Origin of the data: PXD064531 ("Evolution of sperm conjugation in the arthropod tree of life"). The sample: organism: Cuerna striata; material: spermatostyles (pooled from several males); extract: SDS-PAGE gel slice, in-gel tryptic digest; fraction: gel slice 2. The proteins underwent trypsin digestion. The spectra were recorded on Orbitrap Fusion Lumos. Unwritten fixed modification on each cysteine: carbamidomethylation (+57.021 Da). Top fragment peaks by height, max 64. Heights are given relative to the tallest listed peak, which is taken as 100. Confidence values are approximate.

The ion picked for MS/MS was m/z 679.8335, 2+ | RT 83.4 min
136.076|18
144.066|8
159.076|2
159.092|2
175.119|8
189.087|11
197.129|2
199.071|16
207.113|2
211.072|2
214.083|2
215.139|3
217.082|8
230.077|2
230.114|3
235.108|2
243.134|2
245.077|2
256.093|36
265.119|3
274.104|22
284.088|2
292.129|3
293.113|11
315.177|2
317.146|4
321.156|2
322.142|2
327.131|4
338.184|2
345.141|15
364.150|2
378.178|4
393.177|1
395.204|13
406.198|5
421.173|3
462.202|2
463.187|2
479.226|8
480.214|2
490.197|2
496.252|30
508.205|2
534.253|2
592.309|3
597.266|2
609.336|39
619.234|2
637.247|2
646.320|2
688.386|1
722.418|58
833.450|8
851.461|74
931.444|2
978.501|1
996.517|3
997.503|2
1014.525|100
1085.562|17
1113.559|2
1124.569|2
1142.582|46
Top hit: DTGAYELITGYR [high]
Formula: C60H91N15O21
Monoisotopic mass: 1357.6514 Da
Error: +0.8 ppm
Backbone bonds with an ion: 10 of 11
Measured neutral mass: 1357.652 Da
Residues whose order the peaks leave open: D1-T2
Matched peaks:
- imm. Y, 136.076
- int TG, 159.076
- y1+, 175.119
- a2+, 189.087
- int IT-H2O, 197.129
- b2-H2O+, 199.071
- int AY-CO, 207.113
- int IT, 215.139
- b2+, 217.082
- int TGA, 230.114
- int AY, 235.108
- int EL, 243.134
- b3-H2O+, 256.093
- int YE-CO, 265.119
- b3+, 274.104
- int GAY, 292.129
- int YE, 293.113
- a4+, 317.146
- y2-NH3+, 321.156
- int TGY, 322.142
- b4-H2O+, 327.131
- y2+, 338.184
- b4+, 345.141
- int AYE, 364.150
- y3-NH3+, 378.178
- int TGAY, 393.177
- y3+, 395.204
- int YEL, 406.198
- int GAYE, 421.173
- y4-NH3+, 479.226
- b5-H2O+, 490.197
- y4+, 496.252
- b5+, 508.205
- y5-NH3+, 592.309
- y5+, 609.336
- b6-H2O+, 619.234
- b6+, 637.247
- y6+, 722.418
- y7-H2O+, 833.450
- y7+, 851.461
- y8-H2O+, 996.517
- y8-NH3+, 997.503
- y8+, 1014.525
- y9+, 1085.562
- y10-H2O+, 1124.569
- y10+, 1142.582